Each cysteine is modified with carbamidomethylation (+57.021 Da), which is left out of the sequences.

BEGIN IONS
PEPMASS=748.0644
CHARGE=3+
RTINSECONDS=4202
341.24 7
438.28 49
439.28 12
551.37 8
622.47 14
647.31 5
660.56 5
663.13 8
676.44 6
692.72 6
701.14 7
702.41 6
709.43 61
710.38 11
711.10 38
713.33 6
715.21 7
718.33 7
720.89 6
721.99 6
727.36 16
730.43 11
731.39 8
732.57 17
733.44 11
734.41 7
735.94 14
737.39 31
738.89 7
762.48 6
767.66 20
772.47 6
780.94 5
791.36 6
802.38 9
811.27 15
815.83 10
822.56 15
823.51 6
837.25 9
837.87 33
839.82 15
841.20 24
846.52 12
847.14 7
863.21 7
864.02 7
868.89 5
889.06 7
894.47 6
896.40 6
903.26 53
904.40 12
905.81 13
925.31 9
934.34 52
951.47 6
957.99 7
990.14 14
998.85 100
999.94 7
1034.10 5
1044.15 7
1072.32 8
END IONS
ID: VFEGETVKLECQISAIPPPK
ID confidence: 99%
Modified residues: only the fixed ones
Molecular formula: C101H164N24O31S
Error: -0.1 ppm
Share of listed intensity explained: 59%
Cleavages seen: 13 of 19
Organism: Mus musculus
Neutral mass: 2241.171 Da
Explained peaks: 341.24 [y3] | 438.28 [y4] | 439.28 [y4 M+1] | 551.37 [y5] | 622.47 [y6] | 663.13 [b6] | 709.43 [y7] | 710.38 [y7 M+1] | 711.10 [b12++] | 762.48 [b7] | 767.66 [b13++] | 802.38 [b14-NH3++ or b14-H2O++] | 811.27 [b14++] | 822.56 [y8] | 823.51 [y8 M+1] | 841.20 [y15++] | 846.52 [b15++] | 903.26 [b16++] | 905.81 [y16++] | 934.34 [y17++] | 951.47 [b17++] | 998.85 [y18++] | 1072.32 [y19++]

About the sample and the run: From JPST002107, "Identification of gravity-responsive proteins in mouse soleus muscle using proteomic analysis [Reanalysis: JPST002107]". Taxon: Mus musculus. Conditions of this sample: strain: C57BL/6J; material: soleus muscle; treatment: hypergravity. The digest was prepared with trypsin. Data were collected on LTQ Orbitrap Elite. Fragment m/z values are accurate only to about 0.5.